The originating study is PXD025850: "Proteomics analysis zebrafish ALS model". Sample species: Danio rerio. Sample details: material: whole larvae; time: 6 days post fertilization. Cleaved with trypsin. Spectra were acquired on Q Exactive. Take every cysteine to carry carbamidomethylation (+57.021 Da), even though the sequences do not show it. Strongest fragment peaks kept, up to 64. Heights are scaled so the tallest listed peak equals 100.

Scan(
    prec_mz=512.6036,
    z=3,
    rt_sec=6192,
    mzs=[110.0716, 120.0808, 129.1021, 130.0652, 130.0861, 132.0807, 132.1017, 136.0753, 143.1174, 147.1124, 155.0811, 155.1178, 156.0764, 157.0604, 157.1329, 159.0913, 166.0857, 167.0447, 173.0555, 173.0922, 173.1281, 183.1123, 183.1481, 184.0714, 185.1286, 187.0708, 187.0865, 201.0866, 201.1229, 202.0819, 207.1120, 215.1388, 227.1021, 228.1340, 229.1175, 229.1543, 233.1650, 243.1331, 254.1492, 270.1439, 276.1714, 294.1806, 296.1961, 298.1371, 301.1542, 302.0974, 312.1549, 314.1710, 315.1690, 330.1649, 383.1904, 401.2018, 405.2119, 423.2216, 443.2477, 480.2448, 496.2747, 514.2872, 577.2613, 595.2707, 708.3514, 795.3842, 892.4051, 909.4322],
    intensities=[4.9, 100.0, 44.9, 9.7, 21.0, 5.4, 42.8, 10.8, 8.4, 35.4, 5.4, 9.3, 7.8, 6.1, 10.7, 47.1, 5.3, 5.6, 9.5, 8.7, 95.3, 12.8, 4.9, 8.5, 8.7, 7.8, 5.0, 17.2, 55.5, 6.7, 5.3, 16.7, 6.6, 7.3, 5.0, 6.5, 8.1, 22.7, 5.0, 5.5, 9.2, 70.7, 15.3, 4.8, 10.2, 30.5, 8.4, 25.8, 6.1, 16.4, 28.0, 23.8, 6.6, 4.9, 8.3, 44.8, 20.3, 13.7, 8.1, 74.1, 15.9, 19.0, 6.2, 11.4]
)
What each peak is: y1 +K (147.11); y2 +F (294.18); y3 +E (423.22); y4 +G (480.24); y5 +D (595.27); y5^2 (298.14); y6 +L (708.35); y7 +S (795.38); y8 +N (909.43); b2 +LS (201.12); b4 +IE (443.25); b5 +A (514.29); y1-H2O (129.10); y1-NH3 (130.09); y2-H2O (276.17); y3-H2O (405.21); y5-H2O (577.26); y8-NH3 (892.41); b2-H2O (183.11); b3-H2O (296.20); b5-H2O (496.27); a2 (173.13); internal AL-CO (157.13); internal DG (173.06); internal EA-CO (173.09); internal NS-H2O (184.07); internal AL (185.13); internal GE (187.07); internal EA (201.09); internal NS (202.08); internal IE-CO (215.14); internal LN (228.13); internal LD (229.12); internal IE (243.13); internal DGE (302.10); internal SIE-H2O (312.15); internal IEA (314.17); internal SIE (330.16); internal SIEA (401.20); immonium F (120.08)
First choice: LSIEALNSLDGEFK
Certainty: confident
Calculated mass: 1534.7879 Da
Error: +0.7 ppm
Explained intensity: 78%
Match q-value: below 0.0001
Source protein: creatine kinase (ckmb, A8E5L0)
Location: 156-169